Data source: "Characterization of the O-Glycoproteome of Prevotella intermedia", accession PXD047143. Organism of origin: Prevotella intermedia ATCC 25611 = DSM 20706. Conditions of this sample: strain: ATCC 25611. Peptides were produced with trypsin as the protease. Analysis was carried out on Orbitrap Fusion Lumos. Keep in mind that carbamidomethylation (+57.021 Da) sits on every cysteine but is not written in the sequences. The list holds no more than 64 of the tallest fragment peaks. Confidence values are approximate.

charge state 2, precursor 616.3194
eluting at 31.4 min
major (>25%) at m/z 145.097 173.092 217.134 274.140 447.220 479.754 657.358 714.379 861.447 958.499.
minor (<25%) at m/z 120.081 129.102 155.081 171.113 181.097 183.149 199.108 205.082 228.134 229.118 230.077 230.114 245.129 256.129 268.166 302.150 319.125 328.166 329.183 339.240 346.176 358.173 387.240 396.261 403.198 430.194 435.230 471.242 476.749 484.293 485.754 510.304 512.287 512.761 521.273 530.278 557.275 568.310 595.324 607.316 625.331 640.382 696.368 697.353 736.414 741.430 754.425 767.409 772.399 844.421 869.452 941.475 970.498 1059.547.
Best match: TATPFGPIKNDA
Assignment confidence: high
Mods: none
Molecular formula: C55H86N14O18
Calculated monoisotopic mass: 1230.6245 Da
Cleavages seen: 8 of 11
Measured neutral mass: 1230.624 Da
Stretches of unproven order: T1-A2, P7-I8, D11-A12
Assigned peaks:
120.081: immonium F
145.097: a2
155.081: b2-18
171.113: internal-TP-28
173.092: b2
181.097: internal-TP-18
199.108: internal-TP
205.082: y2
217.134: internal-PF-28
230.077: internal-ND
245.129: internal-PF
256.129: b3-18
268.166: internal-GPI
274.140: b3
302.150: internal-PFG
319.125: y3
328.166: internal-TPF-18
329.183: y6^2+
339.240: internal-PIK
346.176: internal-TPF
358.173: internal-KND
396.261: internal-GPIK
403.198: internal-TPFG
430.194: y4-17
447.220: y4
471.242: y9-17^2+
479.754: y9^2+
512.287: internal-PFGPI
521.273: y10-18^2+
530.278: y10^2+
557.275: b6-18
568.310: internal-PIKND
607.316: prec-18^2+
640.382: internal-PFGPIK
657.358: y6
696.368: y7-18
697.353: y7-17
714.379: y7
767.409: b8-18
844.421: y8-17
861.447: y8
941.475: y9-17
958.499: y9
1059.547: y10